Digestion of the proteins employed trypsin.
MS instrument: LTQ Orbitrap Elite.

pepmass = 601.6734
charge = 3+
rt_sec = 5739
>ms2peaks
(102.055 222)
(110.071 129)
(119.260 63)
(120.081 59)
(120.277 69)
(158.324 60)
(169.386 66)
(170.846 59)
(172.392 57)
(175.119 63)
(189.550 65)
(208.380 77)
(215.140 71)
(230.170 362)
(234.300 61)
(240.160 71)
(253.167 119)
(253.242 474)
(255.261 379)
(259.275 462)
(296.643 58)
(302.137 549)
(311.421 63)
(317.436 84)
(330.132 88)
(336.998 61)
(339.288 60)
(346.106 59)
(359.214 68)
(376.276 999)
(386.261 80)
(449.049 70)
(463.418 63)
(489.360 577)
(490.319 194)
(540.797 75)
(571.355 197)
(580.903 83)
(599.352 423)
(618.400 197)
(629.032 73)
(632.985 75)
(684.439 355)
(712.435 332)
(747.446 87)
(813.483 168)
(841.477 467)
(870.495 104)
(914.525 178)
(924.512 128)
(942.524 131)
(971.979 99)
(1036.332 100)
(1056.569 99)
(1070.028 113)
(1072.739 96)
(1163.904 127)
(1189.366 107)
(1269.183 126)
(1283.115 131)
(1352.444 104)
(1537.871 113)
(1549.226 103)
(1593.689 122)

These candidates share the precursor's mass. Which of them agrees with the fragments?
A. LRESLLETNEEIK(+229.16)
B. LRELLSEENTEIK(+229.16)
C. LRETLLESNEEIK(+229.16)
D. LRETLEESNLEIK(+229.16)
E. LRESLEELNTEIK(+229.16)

Best fit: A

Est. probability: 0.99
Peak identities: y1 (376.276) | y2 (489.360) | y3 (618.400) | y4 (747.446) | b5 (599.352) | b6 (712.435) | b7 (841.477) | b8 (942.524) | b9 (1056.569) | b2-NH3 (253.167) | b8-H2O (924.512) | a5 (571.355) | a6 (684.439) | a7 (813.483) | a8 (914.525) | Imm-E (102.055) | cleaved tag (230.170)